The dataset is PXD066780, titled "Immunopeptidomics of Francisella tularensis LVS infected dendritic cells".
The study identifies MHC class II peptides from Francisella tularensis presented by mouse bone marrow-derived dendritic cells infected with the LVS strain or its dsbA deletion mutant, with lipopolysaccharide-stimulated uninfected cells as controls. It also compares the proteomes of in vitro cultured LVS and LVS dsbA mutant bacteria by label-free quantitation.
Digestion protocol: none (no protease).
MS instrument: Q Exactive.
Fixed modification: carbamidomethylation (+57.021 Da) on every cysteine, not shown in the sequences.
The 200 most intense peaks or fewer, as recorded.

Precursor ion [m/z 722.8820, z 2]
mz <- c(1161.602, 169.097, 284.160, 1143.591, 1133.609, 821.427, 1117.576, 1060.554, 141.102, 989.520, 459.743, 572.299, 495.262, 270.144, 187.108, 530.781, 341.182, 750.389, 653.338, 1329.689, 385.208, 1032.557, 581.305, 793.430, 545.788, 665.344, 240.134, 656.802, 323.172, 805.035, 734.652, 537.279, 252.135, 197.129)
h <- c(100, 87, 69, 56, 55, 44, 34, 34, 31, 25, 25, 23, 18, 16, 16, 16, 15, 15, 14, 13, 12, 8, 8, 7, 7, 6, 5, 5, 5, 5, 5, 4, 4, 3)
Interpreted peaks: 141.102 is a2 | 169.097 is b2 | 187.108 is y2 | 240.134 is int. APA | 270.144 is a3 | 284.160 is y3 | 341.182 is int. PAAT | 385.208 is y4 | 459.743 is b9++ | 495.262 is b10++ | 530.781 is b11++ | 572.299 is b12-H2O++ | 581.305 is b12++ | 653.338 is b6 | 665.344 is b14++ | 750.389 is b7 | 793.430 is a8 | 821.427 is b8 | 989.520 is b10 | 1032.557 is a11 | 1060.554 is b11 | 1133.609 is a12 | 1143.591 is b12-H2O | 1161.602 is b12 | 1329.689 is b14
Best hit: APEQRAPAPAATPAP (confident)
Share of listed intensity explained: 91%
Bond coverage: 10 of 14
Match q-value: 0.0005
Protein: Alpha/beta hydrolase domain-containing protein 17C (Abhd17c, Q8VCV1)
Taxon: Mus musculus
Neutral mass: 1443.749 Da